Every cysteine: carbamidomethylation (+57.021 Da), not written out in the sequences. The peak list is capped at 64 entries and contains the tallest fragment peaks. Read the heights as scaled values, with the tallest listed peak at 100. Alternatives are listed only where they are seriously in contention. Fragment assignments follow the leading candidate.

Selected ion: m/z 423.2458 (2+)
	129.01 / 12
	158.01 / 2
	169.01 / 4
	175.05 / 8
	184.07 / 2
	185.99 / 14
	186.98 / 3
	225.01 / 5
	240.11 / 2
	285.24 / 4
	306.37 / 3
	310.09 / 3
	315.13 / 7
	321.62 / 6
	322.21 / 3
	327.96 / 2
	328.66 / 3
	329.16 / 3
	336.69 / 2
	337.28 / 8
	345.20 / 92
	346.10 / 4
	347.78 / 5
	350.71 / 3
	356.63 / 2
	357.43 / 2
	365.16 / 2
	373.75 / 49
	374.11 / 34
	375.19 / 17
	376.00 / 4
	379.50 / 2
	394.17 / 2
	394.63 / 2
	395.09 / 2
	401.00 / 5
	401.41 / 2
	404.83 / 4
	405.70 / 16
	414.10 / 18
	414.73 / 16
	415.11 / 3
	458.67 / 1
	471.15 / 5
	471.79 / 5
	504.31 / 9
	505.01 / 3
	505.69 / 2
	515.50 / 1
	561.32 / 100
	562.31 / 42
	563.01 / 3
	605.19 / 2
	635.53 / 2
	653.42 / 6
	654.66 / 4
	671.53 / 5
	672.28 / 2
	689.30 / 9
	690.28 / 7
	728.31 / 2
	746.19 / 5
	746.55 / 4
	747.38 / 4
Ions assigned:
ion	m/z
a2	129.01
y1-NH3	158.01
y1	175.05
b3	285.24
y6++	345.20
y7++	373.75
prec-H2O++	414.10
b5	471.15
y4	504.31
y5	561.32
y5 M+1	562.31
b7-H2O	653.42
y6-NH3	672.28
y6	689.30
Putative IDs: {"VGKGETVR": 0.99}
Precursor mass error: +0.5 ppm
Share of listed intensity explained: 60%
Backbone bonds with an ion: 6 of 7
Protein: PRIT domain-containing protein (A0AAU7BBB6)
Location: 149-156
Observed mass: 844.477 Da
Order not shown by the fragments: T6-V7

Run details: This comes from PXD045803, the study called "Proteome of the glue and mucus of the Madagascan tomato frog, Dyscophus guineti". Origin (species): Dyscophus guineti. Enzyme: trypsin. Instrument for these spectra: Q Exactive. Expect fragment mass errors of up to 0.5 m/z.